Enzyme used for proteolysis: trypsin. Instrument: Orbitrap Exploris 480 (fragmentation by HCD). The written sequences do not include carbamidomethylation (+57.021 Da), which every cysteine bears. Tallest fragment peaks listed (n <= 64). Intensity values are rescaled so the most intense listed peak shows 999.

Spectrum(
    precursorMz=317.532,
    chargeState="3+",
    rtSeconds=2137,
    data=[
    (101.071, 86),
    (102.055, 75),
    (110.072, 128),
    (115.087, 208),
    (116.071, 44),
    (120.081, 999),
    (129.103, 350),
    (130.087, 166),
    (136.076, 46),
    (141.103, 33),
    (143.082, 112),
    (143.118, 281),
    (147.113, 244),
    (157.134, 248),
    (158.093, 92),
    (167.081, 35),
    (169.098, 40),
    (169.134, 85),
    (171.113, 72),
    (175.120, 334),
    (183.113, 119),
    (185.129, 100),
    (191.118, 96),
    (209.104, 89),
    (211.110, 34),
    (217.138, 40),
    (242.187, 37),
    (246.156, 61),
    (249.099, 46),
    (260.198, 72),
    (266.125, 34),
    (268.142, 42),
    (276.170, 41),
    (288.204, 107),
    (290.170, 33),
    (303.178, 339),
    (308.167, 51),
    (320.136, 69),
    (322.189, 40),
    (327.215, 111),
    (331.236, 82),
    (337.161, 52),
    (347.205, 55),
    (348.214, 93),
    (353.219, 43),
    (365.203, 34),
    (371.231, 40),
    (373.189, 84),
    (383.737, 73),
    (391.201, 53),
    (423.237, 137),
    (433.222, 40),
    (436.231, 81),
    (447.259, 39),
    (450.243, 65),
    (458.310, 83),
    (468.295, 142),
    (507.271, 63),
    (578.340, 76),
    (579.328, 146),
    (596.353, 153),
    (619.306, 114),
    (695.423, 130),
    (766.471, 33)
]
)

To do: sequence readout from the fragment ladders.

For precursor m/z 317.532 and charge 3+: neutral mass 949.574 Da.

y-ion series, C-terminus onward, starting at 19.018 (water plus a proton):
y1 147.113: +128.095 = K
y2 260.198: +113.085 = L/I
y3 331.236: +71.038 = A
y4 468.295: +137.059 = H
y5 596.353: +128.058 = Q
y6 695.423: +99.070 = V
How far from the last y ion to MH+? 255.16 = a mass that would fit R + V

From these steps alone: (255.16 Da)VQHALK. Mass does not tell L from I, so L stands for either.

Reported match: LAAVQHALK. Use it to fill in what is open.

- LAA: calculated 255.158, observed 255.16
Whole peptide: calculated 949.571 Da, measured 949.574.

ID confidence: almost certain
Peak assignments: 101.07 -> imm Q | 110.07 -> imm H | 129.10 -> y1-H2O+ | 130.09 -> y1-NH3+ | 147.11 -> y1+ | 157.13 -> a2+ | 185.13 -> b2+ | 242.19 -> y2-H2O+ | 260.20 -> y2+ | 290.17 -> y5-NH3++ | 322.19 -> HAL internal | 331.24 -> y3+ | 337.16 -> QHA internal | 348.21 -> y6++ | 383.74 -> y7++ | 436.23 -> AVQH internal | 468.30 -> y4+ | 579.33 -> y5-NH3+ | 596.35 -> y5+ | 695.42 -> y6+